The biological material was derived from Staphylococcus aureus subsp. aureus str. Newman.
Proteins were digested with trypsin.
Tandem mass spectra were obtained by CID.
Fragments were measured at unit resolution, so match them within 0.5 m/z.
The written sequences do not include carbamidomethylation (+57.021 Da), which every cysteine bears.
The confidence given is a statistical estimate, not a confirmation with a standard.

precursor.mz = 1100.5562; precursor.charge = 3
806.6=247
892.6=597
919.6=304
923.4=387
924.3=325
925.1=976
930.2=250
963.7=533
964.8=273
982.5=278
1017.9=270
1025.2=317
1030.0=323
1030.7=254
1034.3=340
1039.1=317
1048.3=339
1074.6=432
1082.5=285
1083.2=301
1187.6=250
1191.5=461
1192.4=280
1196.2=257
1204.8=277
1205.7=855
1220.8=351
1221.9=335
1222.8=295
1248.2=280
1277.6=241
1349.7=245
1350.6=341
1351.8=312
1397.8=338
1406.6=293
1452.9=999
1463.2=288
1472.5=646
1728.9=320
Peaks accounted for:
ion	m/z
b8-NH3	806.6
y7	892.6
b9-H2O	919.6
y8	963.7
y8 iso1	964.8
b19-H2O++	982.5
b20++	1048.3
y10-H2O	1187.6
b23++	1204.8
y10	1205.7
b12	1220.8
b12 iso1	1221.9
b24-H2O++ or b24-NH3++	1277.6
b25++	1350.6
b26++ or y25-H2O++	1406.6
b27++	1472.5
Proposed peptides:
1. ATNALK(+8.01)ESNGLIDSVTDDEILEAYQLMTTK(+8.01)	0.90
Modified residues: a heavy SILAC label on K6 and a heavy SILAC label on K30 | Calculated mass: 3298.6461 Da | Backbone bonds with an ion: 6 of 29 | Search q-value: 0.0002 | Measured neutral mass: 3298.647 Da